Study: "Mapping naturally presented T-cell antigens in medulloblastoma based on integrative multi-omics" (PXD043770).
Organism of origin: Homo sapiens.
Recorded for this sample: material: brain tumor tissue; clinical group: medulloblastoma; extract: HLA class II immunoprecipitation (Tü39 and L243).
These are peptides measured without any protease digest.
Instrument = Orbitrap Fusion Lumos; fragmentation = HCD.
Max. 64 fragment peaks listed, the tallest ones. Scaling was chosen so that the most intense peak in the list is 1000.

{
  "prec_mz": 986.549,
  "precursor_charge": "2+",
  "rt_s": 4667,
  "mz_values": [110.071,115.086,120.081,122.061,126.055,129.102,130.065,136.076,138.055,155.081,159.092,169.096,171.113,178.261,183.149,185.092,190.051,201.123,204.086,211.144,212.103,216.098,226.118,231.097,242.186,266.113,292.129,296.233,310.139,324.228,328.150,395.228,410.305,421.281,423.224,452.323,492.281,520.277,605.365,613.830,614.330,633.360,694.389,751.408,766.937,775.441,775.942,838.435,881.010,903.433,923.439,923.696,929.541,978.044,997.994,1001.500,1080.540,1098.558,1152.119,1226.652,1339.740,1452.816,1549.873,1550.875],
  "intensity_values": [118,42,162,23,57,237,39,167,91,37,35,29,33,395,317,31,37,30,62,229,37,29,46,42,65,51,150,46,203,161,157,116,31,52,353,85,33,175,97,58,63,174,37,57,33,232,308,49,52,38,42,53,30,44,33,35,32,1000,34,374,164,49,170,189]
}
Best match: [-17.0265]-QTPLPLIKPYSGPRLPPD - confident, 99%
Modifications: cyclisation to pyroglutamate on the N-terminus; Calculated monoisotopic mass: 1971.0829 Da; Cleavages seen: 12 of 17; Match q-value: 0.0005; Species: Homo sapiens; Measured neutral mass: 1971.083 Da
Assigned peaks: y2 231.097, y3 328.150, y6 694.389, y7 751.408, y8 838.435, y9 1001.500, y10 1098.558, y11 1226.652, y11²⁺ 613.830, y12 1339.740, y13 1452.816, y14 1549.873, y14²⁺ 775.441, b3 310.139, b4 423.224, b5 520.277, b6 633.360, y10-H2O 1080.540, b3-H2O 292.129, a2 185.092, a4 395.228, a5 492.281, a6 605.365, parent-NH3²⁺ 978.044, internal GP 155.081, internal PL-CO 183.149, internal PL 211.144, internal IK 242.186, internal LPL 324.228, internal PLPL 421.281, internal PLIK 452.323, imm Y 136.076, y11²⁺ isotope 614.330, y14²⁺ isotope 775.942, y14 isotope 1550.875